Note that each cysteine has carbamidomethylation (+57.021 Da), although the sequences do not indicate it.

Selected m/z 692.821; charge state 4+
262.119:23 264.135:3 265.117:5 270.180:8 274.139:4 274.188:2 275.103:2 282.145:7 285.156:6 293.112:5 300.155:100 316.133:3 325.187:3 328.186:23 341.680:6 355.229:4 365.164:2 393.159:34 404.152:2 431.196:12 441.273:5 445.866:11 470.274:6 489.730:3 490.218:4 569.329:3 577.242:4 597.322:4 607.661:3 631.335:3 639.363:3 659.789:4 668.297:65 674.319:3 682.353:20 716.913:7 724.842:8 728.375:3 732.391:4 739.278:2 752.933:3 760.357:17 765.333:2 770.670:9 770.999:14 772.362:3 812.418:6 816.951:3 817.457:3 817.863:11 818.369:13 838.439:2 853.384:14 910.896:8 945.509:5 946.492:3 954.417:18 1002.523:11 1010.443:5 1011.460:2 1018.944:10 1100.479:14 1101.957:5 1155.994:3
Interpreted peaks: DAL internal = 300.155; y10^2 = 668.297; b3 = 328.186; y16^2 = 954.417; y12^2 = 760.357; y14^2 = 853.384; y18^2 = 1100.479; y13^2+i = 818.369; y13^2 = 817.863; y10^3 = 445.866; y17^2 = 1018.944; y11^2 = 724.842; y15^2 = 910.896; b4 = 441.273; y10-17^2 = 659.789; y4 = 597.322; b6 = 732.391; y19-17^2 = 1155.994; y7^2 = 489.730; b5 = 569.329
Peptide: DVIIQYESDADALPMEHEDEHRR (prob. 99%)
Modifications: none | Formula: C116H178N34O43S | Cleavages seen: 13 of 22 | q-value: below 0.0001 | Source protein: FtsH ternary system domain-containing protein (MXAN_2897, Q1D8B5) | Residues: 18-40 | Precursor neutral mass: 2767.255 Da
Likely co-fragmented peptide: NGIVYEQAYAQGVPDTPPR [z=3] - b3 = 285.156; y4 = 470.274; y6 = 682.353; y8 = 838.439

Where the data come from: The sample was prepared from Myxococcus xanthus DK 1622. The sample: strain: DK1622 background; material: cells. The protease used was trypsin. The instrument in this experiment was Orbitrap Exploris 480; ions were fragmented by HCD.